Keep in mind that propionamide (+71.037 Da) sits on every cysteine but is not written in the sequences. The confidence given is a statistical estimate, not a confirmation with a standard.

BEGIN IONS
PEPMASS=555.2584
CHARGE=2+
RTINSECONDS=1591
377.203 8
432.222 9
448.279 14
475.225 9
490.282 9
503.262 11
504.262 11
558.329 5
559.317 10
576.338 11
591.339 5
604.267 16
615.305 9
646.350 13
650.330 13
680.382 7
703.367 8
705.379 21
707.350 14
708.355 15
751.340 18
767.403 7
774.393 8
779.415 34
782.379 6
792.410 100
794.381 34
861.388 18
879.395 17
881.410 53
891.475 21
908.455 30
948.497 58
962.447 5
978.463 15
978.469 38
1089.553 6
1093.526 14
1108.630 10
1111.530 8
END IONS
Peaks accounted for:
y4 432.222
y5 +A 503.262
y6 +F 650.330
y7 +G 707.350
y8 +S 794.381
y9 +S 881.410
y10 +P 978.463
Assignment: MPSSGFAAEGR (almost certain, 99%)
Chemical formula: C46H72N14O16S
Theoretical neutral mass: 1108.4971 Da
Precursor mass error: +4.6 ppm
Explained intensity: 21%
Protein match: BRISC complex subunit Abraxas 2 (ABRAXAS2, Q15018)
Location: 283-293

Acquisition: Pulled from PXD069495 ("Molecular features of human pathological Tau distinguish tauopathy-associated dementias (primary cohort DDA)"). Species of origin: Homo sapiens. Sample details: material: cerebral cortex; clinical group: chronic traumatic encephalopathy; extract: sarkosyl-insoluble fraction. Protease for the digest: trypsin. Recorded on timsTOF Pro.